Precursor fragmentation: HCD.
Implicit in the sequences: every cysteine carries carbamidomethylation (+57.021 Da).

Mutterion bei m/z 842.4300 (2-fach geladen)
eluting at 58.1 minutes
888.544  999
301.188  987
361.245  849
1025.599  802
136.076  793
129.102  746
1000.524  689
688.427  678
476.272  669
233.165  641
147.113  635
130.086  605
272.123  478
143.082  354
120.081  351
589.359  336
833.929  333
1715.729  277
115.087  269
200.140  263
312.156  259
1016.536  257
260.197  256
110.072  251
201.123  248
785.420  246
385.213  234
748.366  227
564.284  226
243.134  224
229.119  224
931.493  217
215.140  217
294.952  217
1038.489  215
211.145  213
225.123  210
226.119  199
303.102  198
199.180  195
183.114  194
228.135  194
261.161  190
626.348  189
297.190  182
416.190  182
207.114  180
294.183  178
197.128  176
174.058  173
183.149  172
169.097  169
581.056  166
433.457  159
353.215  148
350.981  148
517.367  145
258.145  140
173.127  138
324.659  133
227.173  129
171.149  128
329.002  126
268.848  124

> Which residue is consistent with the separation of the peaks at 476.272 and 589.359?
A difference of 113.087 is observed; it matches leucine or isoleucine (L/I), residue mass 113.084.

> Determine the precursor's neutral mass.
(m/z − 1.00728) × 2 = 1682.845 Da.

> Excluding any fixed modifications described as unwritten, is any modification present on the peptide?
Yes, list acetylation on the N-terminus.

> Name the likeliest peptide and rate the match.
{"[Acetyl]-MELNEHSLVIDTLK": 0.99}

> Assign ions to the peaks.
147.113 is y1 | 260.197 is y2 | 361.245 is y3 | 476.272 is y4 | 589.359 is y5 | 688.427 is y6 | 888.544 is y8 | 1025.599 is y9 | 174.058 is b1 | 303.102 is b2 | 416.190 is b3 | 129.102 is y1-H2O | 130.086 is y1-NH3 | 833.929 is precursor-NH3 2+ | 110.072 is imm. H